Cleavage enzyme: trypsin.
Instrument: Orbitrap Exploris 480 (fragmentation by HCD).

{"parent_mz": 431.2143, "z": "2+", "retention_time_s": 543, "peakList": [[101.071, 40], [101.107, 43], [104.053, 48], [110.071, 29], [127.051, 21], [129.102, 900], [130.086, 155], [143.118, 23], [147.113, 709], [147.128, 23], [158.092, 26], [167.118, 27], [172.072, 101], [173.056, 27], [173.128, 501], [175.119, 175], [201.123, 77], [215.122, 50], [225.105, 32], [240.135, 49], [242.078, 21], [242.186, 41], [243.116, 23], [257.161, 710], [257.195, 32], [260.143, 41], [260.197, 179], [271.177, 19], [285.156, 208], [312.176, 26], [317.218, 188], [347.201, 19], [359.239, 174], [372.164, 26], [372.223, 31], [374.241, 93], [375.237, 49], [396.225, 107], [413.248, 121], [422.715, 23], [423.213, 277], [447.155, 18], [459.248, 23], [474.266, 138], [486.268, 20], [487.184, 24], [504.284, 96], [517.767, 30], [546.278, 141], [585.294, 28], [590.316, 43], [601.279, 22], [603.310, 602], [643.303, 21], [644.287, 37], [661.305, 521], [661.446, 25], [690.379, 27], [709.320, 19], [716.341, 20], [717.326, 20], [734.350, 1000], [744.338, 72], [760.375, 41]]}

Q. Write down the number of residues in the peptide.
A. A total of 7 residues.

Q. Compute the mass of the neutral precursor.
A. (m/z − 1.00728) × 2 = 860.414 Da.

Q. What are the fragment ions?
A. 175.119 -> y1+; 312.176 -> y2+; 459.248 -> y3+; 546.278 -> y4+; 661.305 -> y5+; 760.375 -> y6+; 201.123 -> b2+; 158.092 -> y1-NH3+; 173.128 -> a2+; 110.071 -> imm H

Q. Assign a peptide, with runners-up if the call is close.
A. TVDSFHR (99%)